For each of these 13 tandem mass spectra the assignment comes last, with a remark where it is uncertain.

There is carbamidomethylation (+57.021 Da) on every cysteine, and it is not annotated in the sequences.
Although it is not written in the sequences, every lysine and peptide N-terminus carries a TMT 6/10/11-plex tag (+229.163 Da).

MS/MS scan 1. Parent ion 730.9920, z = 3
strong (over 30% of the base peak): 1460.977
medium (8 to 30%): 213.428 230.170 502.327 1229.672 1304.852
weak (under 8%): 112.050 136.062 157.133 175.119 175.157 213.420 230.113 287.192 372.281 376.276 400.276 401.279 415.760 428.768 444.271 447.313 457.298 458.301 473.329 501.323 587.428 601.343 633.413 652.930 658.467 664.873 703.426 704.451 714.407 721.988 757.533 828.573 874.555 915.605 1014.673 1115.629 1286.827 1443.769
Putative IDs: no confident match

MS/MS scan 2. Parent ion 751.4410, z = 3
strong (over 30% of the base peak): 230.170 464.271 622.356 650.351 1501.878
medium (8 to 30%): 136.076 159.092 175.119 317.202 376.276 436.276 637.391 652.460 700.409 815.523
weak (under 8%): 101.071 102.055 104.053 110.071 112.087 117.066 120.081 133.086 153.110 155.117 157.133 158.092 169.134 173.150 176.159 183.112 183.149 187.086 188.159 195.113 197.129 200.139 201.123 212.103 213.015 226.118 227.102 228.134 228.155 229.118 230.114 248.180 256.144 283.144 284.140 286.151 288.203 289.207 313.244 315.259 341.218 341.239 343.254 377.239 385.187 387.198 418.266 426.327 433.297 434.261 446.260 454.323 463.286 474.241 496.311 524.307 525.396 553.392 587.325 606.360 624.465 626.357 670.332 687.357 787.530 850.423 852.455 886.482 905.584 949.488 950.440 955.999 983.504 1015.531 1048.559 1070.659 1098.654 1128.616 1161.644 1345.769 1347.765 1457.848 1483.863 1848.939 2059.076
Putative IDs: unassigned

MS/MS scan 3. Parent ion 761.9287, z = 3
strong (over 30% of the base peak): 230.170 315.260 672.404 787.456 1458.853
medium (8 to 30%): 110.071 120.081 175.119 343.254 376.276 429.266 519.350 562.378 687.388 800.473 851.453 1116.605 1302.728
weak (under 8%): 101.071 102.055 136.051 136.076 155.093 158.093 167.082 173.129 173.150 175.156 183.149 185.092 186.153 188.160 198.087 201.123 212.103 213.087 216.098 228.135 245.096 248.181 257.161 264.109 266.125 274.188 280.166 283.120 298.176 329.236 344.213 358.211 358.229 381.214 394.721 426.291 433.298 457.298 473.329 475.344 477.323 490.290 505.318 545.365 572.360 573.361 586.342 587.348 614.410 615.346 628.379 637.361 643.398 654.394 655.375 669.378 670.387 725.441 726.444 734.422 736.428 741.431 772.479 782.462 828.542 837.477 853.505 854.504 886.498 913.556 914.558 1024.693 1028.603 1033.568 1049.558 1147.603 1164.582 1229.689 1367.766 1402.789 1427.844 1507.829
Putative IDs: unknown

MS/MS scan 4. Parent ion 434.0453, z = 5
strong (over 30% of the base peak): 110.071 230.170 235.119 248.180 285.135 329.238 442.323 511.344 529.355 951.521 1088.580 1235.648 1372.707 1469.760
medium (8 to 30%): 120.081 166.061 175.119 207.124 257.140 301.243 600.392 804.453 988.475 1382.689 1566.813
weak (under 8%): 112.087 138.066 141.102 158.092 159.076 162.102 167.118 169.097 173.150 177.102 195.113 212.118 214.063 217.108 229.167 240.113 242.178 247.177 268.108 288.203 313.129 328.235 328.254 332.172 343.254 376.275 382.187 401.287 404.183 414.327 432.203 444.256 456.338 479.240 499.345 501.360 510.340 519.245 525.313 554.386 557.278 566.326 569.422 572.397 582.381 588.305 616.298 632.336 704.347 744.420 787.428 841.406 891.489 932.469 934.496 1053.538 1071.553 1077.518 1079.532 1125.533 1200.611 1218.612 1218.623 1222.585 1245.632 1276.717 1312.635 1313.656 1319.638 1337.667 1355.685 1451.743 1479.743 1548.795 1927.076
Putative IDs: unassigned

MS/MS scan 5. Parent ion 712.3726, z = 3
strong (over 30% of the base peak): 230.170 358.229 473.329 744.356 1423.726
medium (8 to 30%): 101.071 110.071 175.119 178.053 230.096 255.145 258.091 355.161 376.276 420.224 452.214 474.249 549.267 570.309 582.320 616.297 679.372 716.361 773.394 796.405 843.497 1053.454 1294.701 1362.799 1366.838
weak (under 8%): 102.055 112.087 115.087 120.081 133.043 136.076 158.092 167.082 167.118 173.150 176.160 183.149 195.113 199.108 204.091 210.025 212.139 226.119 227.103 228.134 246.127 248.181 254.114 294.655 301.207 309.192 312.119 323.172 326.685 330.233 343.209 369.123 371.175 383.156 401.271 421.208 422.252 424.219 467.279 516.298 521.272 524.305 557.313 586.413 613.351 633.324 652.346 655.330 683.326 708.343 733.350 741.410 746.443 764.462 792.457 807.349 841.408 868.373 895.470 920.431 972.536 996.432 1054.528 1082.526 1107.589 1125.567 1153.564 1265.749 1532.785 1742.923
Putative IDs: unidentified

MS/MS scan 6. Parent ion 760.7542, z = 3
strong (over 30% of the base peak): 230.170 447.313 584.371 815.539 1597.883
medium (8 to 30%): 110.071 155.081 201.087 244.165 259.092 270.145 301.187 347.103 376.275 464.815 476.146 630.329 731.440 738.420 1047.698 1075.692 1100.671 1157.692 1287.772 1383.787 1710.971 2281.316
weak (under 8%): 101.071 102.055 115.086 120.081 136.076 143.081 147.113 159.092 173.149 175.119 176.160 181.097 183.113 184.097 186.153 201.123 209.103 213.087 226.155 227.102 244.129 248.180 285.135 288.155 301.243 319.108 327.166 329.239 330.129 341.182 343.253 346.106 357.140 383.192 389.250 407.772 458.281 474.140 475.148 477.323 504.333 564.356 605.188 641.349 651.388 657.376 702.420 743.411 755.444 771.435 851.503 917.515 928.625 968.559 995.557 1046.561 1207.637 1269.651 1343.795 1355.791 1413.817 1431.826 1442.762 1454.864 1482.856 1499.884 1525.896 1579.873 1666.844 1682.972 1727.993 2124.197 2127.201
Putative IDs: unassigned

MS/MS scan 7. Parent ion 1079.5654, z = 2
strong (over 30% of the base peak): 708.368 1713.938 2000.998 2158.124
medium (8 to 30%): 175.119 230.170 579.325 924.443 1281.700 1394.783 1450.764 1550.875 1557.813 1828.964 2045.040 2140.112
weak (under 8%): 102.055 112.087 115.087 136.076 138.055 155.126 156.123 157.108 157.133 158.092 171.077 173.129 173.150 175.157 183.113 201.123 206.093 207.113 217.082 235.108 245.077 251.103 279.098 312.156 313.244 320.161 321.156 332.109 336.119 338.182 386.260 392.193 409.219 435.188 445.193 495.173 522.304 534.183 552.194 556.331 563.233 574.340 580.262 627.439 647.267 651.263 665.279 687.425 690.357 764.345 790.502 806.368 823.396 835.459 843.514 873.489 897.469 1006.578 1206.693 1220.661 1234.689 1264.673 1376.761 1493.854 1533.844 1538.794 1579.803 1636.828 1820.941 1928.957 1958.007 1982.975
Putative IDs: unknown

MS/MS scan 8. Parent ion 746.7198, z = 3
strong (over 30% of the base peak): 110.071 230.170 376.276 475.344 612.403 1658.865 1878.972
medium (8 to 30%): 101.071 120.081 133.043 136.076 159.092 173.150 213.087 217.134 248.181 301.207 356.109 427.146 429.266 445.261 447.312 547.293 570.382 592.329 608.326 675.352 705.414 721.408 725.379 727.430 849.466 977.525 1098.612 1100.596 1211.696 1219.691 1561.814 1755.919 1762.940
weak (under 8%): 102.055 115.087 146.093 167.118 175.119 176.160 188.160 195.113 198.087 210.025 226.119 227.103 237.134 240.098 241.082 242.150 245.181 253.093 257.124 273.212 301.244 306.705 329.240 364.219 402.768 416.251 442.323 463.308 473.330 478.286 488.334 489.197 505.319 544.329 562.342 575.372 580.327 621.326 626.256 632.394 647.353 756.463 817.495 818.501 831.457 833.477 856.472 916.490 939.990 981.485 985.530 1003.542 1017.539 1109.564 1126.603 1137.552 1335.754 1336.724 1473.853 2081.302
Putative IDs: unknown

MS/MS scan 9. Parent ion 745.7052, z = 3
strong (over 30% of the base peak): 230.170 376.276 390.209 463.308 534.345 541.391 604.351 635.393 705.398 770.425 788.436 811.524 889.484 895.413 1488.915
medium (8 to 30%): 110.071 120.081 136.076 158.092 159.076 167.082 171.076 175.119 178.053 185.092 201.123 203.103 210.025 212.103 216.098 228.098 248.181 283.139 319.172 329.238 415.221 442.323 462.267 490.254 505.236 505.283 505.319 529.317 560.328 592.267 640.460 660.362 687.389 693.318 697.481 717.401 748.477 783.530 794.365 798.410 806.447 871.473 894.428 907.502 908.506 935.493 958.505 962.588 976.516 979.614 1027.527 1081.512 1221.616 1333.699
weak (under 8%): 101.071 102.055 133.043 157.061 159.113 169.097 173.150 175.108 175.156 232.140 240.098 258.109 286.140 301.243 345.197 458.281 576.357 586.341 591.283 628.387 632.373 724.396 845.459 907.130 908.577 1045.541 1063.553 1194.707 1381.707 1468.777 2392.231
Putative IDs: not identified

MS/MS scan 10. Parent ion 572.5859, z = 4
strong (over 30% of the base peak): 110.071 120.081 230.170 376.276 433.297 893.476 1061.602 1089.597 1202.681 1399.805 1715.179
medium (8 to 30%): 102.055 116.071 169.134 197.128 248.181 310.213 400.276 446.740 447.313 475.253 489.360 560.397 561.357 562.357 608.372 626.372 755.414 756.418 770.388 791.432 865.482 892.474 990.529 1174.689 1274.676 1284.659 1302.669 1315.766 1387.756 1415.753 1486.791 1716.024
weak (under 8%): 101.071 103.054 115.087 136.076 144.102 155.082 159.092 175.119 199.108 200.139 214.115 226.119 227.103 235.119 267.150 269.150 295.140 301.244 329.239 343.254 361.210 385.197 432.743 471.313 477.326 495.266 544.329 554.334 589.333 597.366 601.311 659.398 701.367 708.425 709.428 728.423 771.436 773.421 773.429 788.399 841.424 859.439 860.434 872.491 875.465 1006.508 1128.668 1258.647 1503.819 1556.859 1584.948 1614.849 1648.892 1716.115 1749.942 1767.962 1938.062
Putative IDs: none found

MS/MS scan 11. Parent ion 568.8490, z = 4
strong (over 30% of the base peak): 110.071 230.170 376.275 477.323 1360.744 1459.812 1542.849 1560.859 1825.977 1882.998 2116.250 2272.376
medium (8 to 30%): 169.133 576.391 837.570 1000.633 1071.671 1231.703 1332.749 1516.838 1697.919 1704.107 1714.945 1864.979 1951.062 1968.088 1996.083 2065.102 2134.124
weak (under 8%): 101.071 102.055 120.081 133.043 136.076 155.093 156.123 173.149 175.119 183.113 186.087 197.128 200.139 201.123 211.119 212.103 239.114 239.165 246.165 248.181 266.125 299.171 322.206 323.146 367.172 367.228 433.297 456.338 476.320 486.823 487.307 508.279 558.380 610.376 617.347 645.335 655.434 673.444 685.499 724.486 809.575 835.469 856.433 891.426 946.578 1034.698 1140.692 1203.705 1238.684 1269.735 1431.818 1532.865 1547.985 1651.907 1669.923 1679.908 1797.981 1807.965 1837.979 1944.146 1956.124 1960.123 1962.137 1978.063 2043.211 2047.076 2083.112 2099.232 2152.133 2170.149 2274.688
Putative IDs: no confident match

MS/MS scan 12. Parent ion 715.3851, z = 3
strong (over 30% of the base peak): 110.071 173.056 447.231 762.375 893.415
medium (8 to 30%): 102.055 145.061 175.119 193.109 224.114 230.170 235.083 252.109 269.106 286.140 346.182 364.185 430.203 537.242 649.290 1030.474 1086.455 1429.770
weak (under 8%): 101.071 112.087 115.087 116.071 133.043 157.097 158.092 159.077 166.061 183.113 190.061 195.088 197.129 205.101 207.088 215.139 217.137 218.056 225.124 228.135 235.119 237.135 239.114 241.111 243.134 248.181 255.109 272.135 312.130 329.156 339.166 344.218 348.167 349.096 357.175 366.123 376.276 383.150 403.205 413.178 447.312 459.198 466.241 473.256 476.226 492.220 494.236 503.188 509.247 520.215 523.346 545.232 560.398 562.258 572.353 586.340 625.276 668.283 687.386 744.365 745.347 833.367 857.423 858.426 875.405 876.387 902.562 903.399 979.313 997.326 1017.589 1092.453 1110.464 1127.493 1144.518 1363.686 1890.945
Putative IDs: unassigned

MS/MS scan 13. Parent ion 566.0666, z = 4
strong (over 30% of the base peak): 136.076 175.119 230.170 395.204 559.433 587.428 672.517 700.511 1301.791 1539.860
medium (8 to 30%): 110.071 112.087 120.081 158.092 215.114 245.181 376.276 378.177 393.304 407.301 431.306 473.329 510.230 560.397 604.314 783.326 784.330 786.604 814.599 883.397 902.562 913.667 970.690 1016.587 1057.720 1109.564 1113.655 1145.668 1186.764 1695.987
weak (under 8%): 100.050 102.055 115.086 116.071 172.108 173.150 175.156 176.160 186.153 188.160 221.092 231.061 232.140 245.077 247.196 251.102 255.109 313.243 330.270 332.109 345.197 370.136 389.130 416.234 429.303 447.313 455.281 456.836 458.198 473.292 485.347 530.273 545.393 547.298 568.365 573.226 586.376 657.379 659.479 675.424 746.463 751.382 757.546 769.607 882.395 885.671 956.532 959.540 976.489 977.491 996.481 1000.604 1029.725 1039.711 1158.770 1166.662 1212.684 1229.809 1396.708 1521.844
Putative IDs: no confident match

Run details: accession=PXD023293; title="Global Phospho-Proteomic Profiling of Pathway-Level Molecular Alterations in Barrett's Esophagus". The sample was obtained from Homo sapiens. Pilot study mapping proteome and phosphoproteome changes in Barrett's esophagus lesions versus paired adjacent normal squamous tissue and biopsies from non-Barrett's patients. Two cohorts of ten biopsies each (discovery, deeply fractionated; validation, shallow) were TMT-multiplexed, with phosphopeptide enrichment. The proteins were cleaved with trypsin. The instrument was Q Exactive HF-X. Where isotope peaks gave a fragment's charge, it was converted to its singly charged m/z.